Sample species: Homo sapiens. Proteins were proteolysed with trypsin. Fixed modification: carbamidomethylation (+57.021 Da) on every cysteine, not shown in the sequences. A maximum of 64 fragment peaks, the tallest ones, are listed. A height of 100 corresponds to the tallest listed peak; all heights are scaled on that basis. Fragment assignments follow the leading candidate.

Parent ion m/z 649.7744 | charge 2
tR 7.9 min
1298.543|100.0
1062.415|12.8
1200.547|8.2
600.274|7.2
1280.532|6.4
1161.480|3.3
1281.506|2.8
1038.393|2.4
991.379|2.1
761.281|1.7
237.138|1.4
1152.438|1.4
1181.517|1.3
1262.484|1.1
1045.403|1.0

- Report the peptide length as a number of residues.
  It has 10 residues.

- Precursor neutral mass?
  The expression (m/z − 1.00728) × 2 evaluates to 1297.534 Da.

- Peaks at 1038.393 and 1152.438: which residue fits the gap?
  Taking the difference yields 114.045, in agreement with asparagine (N), residue mass 114.043.

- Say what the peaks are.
  b(2) 237.14
y(5) 761.28
y(7) 991.38
b(8) 1038.39
y(8) 1062.42
b(9) 1152.44
y(9) 1161.48
prec 1298.54

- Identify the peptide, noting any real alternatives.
  HVATEY(+79.97)QENK, probability 99%

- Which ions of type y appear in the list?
  y5, y7, y8 and y9.

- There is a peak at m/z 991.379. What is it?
  Identity of m/z 991.379: y(7) - the last 7 residues (TEYQENK), charge 1+.